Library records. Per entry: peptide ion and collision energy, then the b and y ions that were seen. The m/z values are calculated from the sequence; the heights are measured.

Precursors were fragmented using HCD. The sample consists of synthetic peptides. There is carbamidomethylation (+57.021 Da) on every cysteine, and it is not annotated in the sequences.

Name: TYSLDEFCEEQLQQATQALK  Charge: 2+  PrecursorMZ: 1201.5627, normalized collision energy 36
1. 147.113 350 y1
2. 260.197 390 y2
3. 265.118 1000 b2
4. 331.234 560 y3
5. 352.150 530 b3
6. 459.293 330 y4
7. 560.340 730 y5
8. 631.377 830 y6
9. 759.436 490 y7
10. 887.495 490 y8
11. 1000.579 500 y9
12. 1128.637 230 y10
13. 1257.680 230 y11
14. 1386.722 180 y12
15. 1546.753 230 y13

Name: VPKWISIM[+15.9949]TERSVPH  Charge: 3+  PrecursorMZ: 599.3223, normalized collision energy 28
1. 156.077 760 y1
2. 197.128 240 b2
3. 253.130 760 y2
4. 325.223 200 b3
5. 511.303 160 b4
6. 543.274 120 y9++
7. 586.790 400 y10++
8. 624.387 80 b5
9. 643.332 560 y11++
10. 722.884 200 b12++
11. 736.372 1000 y12++
12. 772.419 320 b13++
13. 800.419 480 y13++
14. 825.421 80 y7
15. 848.946 120 y14++
16. 972.457 40 y8
17. 1172.573 40 y10

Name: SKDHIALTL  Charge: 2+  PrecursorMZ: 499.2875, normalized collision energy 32
1. 132.102 540 y1
2. 216.134 60 b2
3. 233.150 1000 y2
4. 291.156 80 b5++
5. 326.674 270 b6++
6. 331.161 50 b3
7. 346.234 40 y3
8. 383.216 240 b7++
9. 433.740 190 b8++
10. 468.220 250 b4
11. 581.304 350 b5
12. 652.341 750 b6
13. 765.425 700 b7
14. 782.441 20 y7
15. 866.473 230 b8

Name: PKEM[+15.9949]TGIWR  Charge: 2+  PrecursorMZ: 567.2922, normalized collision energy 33
1. 175.119 385 y1
2. 226.155 673 b2
3. 355.198 289 b3
4. 361.198 173 y2
5. 474.282 58 y3
6. 502.233 38 b4
7. 518.766 904 y8++
8. 531.304 346 y4
9. 632.352 423 y5
10. 773.386 58 b7
11. 779.387 327 y6
12. 908.429 1000 y7
13. 1036.524 192 y8

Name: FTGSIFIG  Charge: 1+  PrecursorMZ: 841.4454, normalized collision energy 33
1. 189.123 178 y2
2. 249.123 867 b2
3. 306.145 244 b3
4. 393.177 1000 b4
5. 506.261 778 b5
6. 653.329 267 b6
7. 766.413 133 b7

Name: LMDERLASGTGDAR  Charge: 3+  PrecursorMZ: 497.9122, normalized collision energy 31
1. 175.119 60 y1
2. 245.132 50 b2
3. 246.156 550 y2
4. 323.155 30 b5++
5. 360.159 10 b3
6. 418.204 60 y4
7. 502.268 40 y10++
8. 519.252 30 y5
9. 566.789 430 y11++
10. 576.274 70 y6
11. 624.302 1000 y12++
12. 645.302 40 b5
13. 663.306 90 y7
14. 689.823 650 y13++
15. 734.343 30 y8
16. 758.387 20 b6
17. 829.424 20 b7
18. 847.427 20 y9
19. 973.477 10 b9

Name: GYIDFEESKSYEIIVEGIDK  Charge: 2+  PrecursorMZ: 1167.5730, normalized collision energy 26
1. 147.113 220 y1
2. 221.092 190 b2
3. 262.140 520 y2
4. 334.176 100 b3
5. 375.224 160 y3
6. 432.245 940 y4
7. 449.203 190 b4
8. 561.288 790 y5
9. 596.271 140 b5
10. 660.356 890 y6
11. 725.314 330 b6
12. 773.440 570 y7
13. 781.357 220 b13++
14. 837.898 140 b14++
15. 854.357 280 b7
16. 869.941 100 y15++
17. 886.524 270 y8
18. 941.389 280 b8
19. 943.475 840 y16++
20. 951.954 100 b16++
21. 980.465 110 b17++
22. 1000.989 600 y17++
23. 1015.567 170 y9
24. 1057.531 410 y18++
25. 1069.484 210 b9
26. 1139.062 110 y19++
27. 1178.630 210 y10
28. 1265.662 1000 y11
29. 1319.579 120 b11
30. 1393.757 330 y12
31. 1448.622 180 b12
32. 1480.789 520 y13
33. 1561.706 380 b13
34. 1609.832 350 y14
35. 1674.790 350 b14
36. 1738.875 210 y15
37. 1773.858 230 b15
38. 1902.901 130 b16

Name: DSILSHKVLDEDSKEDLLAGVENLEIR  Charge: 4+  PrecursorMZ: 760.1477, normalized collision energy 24
1. 175.119 120 y1
2. 203.066 20 b2
3. 288.203 180 y2
4. 316.150 80 b3
5. 322.690 20 y5++
6. 387.211 80 y6++
7. 417.246 270 y3
8. 429.234 30 b4
9. 436.745 100 y7++
10. 440.748 20 b8++
11. 465.256 80 y8++
12. 497.290 70 b9++
13. 500.775 200 y9++
14. 530.330 160 y4
15. 554.803 70 b10++
16. 557.317 40 y10++
17. 604.627 30 b16+++
18. 619.325 20 b11++
19. 642.321 140 b17+++
20. 644.373 530 y5
21. 653.325 20 b6
22. 676.838 40 b12++
23. 680.016 310 b18+++
24. 703.695 390 b19+++
25. 720.354 20 b13++
26. 722.702 410 b20+++
27. 755.725 250 b21+++
28. 773.415 1000 y6
29. 781.420 30 b7
30. 784.402 100 b14++
31. 798.739 170 b22+++
32. 836.754 60 b23+++
33. 841.441 60 y22+++
34. 843.457 10 y15++
35. 848.923 50 b15++
36. 870.452 50 y23+++
37. 872.484 140 y7
38. 874.448 90 b24+++
39. 880.489 20 b8
40. 900.971 20 y16++
41. 906.437 70 b16++
42. 908.147 80 y24+++
43. 917.463 50 b25+++
44. 929.505 600 y8
45. 962.979 260 b17++
46. 965.492 30 y17++
47. 993.573 20 b9
48. 1000.542 360 y9
49. 1019.521 370 b18++
50. 1023.005 40 y18++
51. 1055.039 270 b19++
52. 1079.547 20 y19++
53. 1083.550 520 b20++
54. 1108.600 20 b10
55. 1113.626 30 y10
56. 1133.084 120 b21++
57. 1197.605 30 b22++
58. 1254.627 30 b23++
59. 1352.669 10 b12

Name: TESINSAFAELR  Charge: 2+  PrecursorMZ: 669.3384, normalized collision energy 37
1. 175.119 190 y1
2. 231.098 660 b2
3. 288.203 340 y2
4. 318.130 340 b3
5. 417.246 60 y3
6. 488.283 150 y4
7. 635.351 340 y5
8. 706.388 300 y6
9. 793.420 450 y7
10. 907.463 1000 y8
11. 1020.547 200 y9
12. 1107.579 590 y10
13. 1236.622 20 y11

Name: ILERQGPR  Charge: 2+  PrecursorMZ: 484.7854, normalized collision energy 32
1. 175.119 349 y1
2. 227.175 410 b2
3. 272.172 108 y2
4. 307.180 1000 y5++
5. 329.193 229 y3
6. 371.701 181 y6++
7. 428.243 193 y7++
8. 457.252 301 y4
9. 512.319 241 b4
10. 640.378 96 b5
11. 697.399 169 b6
12. 742.395 96 y6
13. 794.452 181 b7

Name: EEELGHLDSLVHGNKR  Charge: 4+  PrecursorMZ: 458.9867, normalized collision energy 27
1. 175.119 40 y1
2. 259.092 20 b2
3. 306.172 130 y5++
4. 355.706 40 y6++
5. 412.248 10 y7++
6. 425.902 170 y11+++
7. 444.909 1000 y12+++
8. 455.764 100 y8++
9. 474.278 120 y4
10. 482.604 440 y13+++
11. 513.278 130 y9++
12. 525.618 230 y14+++
13. 568.632 30 y15+++
14. 569.820 260 y10++
15. 611.337 90 y5
16. 638.349 20 y11++
17. 666.860 80 y12++
18. 710.406 10 y6